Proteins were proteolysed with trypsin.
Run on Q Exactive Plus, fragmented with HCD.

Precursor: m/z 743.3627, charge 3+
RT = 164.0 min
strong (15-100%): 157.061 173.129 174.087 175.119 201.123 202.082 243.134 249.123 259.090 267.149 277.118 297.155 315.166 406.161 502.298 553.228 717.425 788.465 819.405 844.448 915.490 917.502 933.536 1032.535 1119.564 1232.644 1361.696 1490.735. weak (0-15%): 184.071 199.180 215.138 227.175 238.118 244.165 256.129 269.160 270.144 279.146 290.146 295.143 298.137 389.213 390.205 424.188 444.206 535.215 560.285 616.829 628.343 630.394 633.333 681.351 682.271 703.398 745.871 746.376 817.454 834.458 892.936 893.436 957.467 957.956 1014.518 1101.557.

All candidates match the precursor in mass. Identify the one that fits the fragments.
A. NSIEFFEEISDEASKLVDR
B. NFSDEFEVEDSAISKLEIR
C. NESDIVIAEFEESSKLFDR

Candidate A: NSIEFFEEISDEASKLVDR.

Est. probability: 99%
Assigned peaks: y1+ at 175.119 | y2+ at 290.146 | y3+ at 389.213 | y4+ at 502.298 | y5+ at 630.394 | y6+ at 717.425 | y7+ at 788.465 | y8+ at 917.502 | y9+ at 1032.535 | y10+ at 1119.564 | y10++ at 560.285 | y11+ at 1232.644 | y11++ at 616.829 | y12+ at 1361.696 | y12++ at 681.351 | y13+ at 1490.735 | y13++ at 745.871 | y14++ at 819.405 | y15++ at 892.936 | y16++ at 957.467 | b2+ at 202.082 | b3+ at 315.166 | b4+ at 444.206 | y9-H2O+ at 1014.518 | y10-H2O+ at 1101.557 | b2-H2O+ at 184.071 | b3-H2O+ at 297.155 | b3-NH3+ at 298.137 | a2+ at 174.087 | int(SI-CO) at 173.129 | int(SI) at 201.123 | int(IE-CO) at 215.138 | int(IE) at 243.134 | int(EF-CO) at 249.123 | int(FF-CO) at 267.149 | int(EF) at 277.118 | int(FF) at 295.143 | int(IEF) at 390.205 | int(FEE) at 406.161 | int(EFF) at 424.188 | int(EFFE) at 553.228 | y13++ iso1 at 746.376 | y15++ iso1 at 893.436